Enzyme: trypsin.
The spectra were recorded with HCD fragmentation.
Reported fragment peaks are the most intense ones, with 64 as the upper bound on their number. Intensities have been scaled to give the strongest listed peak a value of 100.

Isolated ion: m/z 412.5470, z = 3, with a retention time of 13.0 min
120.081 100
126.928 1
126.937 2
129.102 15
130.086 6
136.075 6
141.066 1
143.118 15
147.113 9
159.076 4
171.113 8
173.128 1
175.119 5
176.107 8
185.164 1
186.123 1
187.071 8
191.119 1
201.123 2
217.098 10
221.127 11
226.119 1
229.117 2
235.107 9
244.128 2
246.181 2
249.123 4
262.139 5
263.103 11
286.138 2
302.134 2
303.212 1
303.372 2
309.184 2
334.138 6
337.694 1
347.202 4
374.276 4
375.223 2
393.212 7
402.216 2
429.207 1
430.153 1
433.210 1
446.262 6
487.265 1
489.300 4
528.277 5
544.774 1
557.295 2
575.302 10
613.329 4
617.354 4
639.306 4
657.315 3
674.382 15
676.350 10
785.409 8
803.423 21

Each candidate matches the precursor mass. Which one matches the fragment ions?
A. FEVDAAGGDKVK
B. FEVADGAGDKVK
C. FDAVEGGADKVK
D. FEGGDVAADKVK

Result: C, FDAVEGGADKVK. How many b and y ions match? 7 for A, 9 for B, 14 for C and 6 for D.

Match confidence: very high
Peak assignments: 120.081 (immonium F), 129.102 (y1-H2O), 130.086 (y1-NH3), 143.118 (internal-AV-CO), 147.113 (y1), 159.076 (internal-DA-CO), 171.113 (internal-AV), 187.071 (internal-DA), 201.123 (internal-VE-CO), 229.117 (internal-VE), 235.107 (a2), 244.128 (internal-DK), 246.181 (y2), 263.103 (b2), 286.138 (internal-DAV), 309.184 (y6^2+), 334.138 (b3), 337.694 (y7^2+), 374.276 (y3), 393.212 (y8-H2O^2+), 402.216 (y8^2+), 433.210 (b4), 487.265 (y10^2+), 489.300 (y4), 617.354 (y6), 674.382 (y7), 785.409 (y8-H2O), 803.423 (y8)